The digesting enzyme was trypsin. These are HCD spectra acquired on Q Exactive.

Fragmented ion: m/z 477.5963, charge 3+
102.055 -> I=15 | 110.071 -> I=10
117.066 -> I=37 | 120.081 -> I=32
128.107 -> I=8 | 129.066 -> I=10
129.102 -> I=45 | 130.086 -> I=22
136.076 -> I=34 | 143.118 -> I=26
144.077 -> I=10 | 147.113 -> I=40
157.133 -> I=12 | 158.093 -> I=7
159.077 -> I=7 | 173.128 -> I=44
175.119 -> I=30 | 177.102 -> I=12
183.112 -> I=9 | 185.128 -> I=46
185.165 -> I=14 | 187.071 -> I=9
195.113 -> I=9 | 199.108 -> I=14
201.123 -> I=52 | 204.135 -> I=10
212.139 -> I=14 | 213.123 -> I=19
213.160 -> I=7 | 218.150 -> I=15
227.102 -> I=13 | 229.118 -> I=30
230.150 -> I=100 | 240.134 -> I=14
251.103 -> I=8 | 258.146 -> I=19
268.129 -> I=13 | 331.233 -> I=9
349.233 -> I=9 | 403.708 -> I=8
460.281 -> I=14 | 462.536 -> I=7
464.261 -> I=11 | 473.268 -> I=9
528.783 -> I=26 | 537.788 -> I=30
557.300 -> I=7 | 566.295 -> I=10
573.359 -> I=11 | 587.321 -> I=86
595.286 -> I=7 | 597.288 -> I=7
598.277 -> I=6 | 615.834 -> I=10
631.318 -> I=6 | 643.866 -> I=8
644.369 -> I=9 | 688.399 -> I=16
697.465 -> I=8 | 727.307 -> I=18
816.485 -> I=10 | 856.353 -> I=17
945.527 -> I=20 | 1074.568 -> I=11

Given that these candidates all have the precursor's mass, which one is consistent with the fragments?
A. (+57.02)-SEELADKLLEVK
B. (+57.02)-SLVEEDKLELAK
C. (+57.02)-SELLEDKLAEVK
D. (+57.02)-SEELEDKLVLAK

Answer: B

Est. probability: 0.85
Fragment assignments: imm. E at 102.06, a1 at 117.07, y1-H2O at 129.10, y1-NH3 at 130.09, y1 at 147.11, internal-LA-CO at 157.13, internal-LA at 185.13, internal-LV-CO at 185.17, y2-NH3 at 201.12, internal-LV at 213.16, y2 at 218.15, internal-VE at 229.12, a2 at 230.15, b2-H2O at 240.13, b2 at 258.15, y3 at 331.23, y4 at 460.28, y8-H2O++ at 464.26, y8++ at 473.27, y9-H2O++ at 528.78, y9++ at 537.79, y5 at 573.36, y10++ at 587.32, b5-H2O at 597.29, y11++ at 643.87, y11++ 13C at 644.37, y7 at 816.49, y8 at 945.53, y9 at 1074.57